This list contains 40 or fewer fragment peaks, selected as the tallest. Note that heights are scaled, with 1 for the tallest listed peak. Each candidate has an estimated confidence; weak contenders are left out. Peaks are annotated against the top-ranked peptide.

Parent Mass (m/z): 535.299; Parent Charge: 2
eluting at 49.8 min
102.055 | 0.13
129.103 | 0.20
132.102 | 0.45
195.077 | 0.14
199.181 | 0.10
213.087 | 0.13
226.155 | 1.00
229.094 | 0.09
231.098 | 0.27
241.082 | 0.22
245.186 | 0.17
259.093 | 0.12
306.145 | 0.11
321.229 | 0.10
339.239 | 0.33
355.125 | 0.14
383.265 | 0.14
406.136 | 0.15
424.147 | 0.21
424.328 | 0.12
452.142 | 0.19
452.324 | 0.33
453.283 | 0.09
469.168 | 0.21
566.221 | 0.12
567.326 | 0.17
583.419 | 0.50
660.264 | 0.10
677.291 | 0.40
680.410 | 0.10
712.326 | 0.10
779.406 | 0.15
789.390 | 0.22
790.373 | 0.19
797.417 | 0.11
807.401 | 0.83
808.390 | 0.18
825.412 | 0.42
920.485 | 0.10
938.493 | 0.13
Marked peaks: y1 at 132.102; y2 at 245.186; y5 at 583.419; b2 at 259.093; b6 at 712.326; b7 at 825.412; b8 at 938.493; b2-H2O at 241.082; b3-H2O at 355.125; b4-H2O at 469.168; b5-H2O at 566.221; b7-H2O at 807.401; b7-NH3 at 808.390; b8-H2O at 920.485; a1 at 102.055; a2 at 231.098; a7 at 797.417; int. PK at 226.155; int. NN at 229.094; int. PKL at 339.239; int. PKLL at 452.324; int. NPKL at 453.283
Sequence: EENNPKLLL
Estimated probability: 99%
Mods: none
Chemical formula: C47H80N12O16
Monoisotopic mass: 1068.5815 Da
Intensity explained: 67%
Bonds covered: 5 of 8
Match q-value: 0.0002
From protein: Nuclear speckle splicing regulatory protein 1 (NSRP1, Q9H0G5)
Protein positions: 87-95
Protein's organism: Homo sapiens
Residues whose order the peaks leave open: P5-K6

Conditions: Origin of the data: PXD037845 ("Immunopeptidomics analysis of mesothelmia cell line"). In terms of species, the sample is from Homo sapiens. The peptides went into the measurement without being digested by a protease. The instrument was Orbitrap Fusion.